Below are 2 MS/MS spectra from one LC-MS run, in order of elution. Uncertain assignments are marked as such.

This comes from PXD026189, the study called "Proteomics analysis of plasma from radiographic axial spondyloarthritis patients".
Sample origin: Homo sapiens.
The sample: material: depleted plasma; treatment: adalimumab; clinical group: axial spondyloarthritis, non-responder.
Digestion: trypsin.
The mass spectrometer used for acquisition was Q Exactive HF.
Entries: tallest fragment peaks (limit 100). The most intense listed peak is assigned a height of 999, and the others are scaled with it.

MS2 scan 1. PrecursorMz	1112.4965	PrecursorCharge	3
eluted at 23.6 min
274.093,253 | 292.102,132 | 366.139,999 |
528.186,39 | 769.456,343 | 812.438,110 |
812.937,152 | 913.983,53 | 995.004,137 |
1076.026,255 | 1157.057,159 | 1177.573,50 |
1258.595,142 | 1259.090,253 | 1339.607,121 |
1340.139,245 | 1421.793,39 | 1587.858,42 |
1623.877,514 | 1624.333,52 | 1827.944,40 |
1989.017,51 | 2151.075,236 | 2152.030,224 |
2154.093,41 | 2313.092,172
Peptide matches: no confident match

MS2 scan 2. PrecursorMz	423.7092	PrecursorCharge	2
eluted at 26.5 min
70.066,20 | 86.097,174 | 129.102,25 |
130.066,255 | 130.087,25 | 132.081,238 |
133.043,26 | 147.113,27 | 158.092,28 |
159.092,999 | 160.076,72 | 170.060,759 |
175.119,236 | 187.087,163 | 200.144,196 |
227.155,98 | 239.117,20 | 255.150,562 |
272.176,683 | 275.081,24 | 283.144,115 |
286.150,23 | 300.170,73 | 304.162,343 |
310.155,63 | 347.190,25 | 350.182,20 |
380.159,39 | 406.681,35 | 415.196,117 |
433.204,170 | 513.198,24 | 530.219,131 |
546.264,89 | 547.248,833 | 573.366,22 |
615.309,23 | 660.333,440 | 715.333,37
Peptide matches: none found